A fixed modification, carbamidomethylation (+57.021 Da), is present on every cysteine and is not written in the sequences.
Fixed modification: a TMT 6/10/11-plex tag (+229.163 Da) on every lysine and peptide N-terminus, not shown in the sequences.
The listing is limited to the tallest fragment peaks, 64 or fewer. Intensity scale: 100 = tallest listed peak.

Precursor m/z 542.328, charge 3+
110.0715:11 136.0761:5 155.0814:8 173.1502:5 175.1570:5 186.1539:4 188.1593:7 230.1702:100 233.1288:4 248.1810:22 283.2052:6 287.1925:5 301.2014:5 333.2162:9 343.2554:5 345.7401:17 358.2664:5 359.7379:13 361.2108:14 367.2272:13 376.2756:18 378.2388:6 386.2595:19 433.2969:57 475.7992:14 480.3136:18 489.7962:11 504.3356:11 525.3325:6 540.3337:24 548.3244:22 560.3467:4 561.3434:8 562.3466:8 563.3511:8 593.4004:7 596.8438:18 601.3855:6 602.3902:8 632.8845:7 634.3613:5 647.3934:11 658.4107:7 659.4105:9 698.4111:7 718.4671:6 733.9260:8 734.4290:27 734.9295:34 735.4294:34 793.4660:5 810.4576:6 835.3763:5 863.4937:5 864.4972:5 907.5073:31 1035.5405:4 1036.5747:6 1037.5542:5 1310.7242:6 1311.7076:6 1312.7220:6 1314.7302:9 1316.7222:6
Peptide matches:
1. MKPYVDGK (very high, 99%)
PTMs: only the fixed ones
Calculated mass: 1623.9627 Da
Share of listed intensity explained: 42%
Bonds covered: 7 of 7
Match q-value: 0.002
From protein: Spectrin alpha chain, non-erythrocytic 1 (SPTAN1, Q13813)
Protein positions: 2445-2452
Organism: Homo sapiens
Measured neutral mass: 1623.962 Da
Order not shown by the fragments: none
Marked peaks:
136.0761 Imm-Y
230.1702 cleaved tag
333.2162 a1
358.2664 y1-H2O
359.7379 b2 2+
361.2108 b1
376.2756 y1
433.2969 y2
489.7962 b4 2+
548.3244 y3
596.8438 b6 2+
632.8845 y7 2+
647.3934 y4
718.4671 b2
810.4576 y5
907.5073 y6

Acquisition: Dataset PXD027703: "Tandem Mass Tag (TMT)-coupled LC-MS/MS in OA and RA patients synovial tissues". Species: Homo sapiens. Digestion: trypsin. Fragmentation: HCD; instrument: Q Exactive.